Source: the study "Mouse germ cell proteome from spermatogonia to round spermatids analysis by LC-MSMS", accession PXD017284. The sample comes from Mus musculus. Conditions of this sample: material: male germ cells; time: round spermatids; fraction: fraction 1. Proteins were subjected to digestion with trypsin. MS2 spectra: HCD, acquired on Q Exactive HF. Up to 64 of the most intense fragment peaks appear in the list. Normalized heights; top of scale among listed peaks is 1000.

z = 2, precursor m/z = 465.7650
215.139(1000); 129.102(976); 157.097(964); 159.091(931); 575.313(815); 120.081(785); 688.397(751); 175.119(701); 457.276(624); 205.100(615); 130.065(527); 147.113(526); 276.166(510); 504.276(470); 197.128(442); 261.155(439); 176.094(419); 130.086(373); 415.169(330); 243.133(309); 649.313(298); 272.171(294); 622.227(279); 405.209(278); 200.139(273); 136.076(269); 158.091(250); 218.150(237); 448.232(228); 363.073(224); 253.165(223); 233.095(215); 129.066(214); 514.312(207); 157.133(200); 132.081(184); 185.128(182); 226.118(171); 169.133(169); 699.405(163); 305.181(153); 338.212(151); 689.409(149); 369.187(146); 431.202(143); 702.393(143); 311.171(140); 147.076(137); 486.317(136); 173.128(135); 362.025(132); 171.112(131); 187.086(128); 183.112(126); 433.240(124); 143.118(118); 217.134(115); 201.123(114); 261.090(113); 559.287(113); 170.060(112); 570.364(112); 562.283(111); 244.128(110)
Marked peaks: 158.091 (y(1)-NH3) | 175.119 (y(1)) | 215.139 (a(2)) | 243.133 (b(2)) | 244.128 (y(4)-NH3++) | 276.166 (y(2)) | 405.209 (y(3)) | 504.276 (y(4)) | 575.313 (y(5)) | 688.397 (y(6))
Interpretation: EILAVETR
Est. probability: 0.99
Other contenders: nothing close
Formula: C40H71N11O14
Calculated mass: 929.5182 Da
Bonds covered: 6 of 7
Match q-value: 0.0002
Protein: Tectonic-2 (Tctn2, Q2MV57)
Measured neutral mass: 929.515 Da
Order not shown by the fragments: E1-I2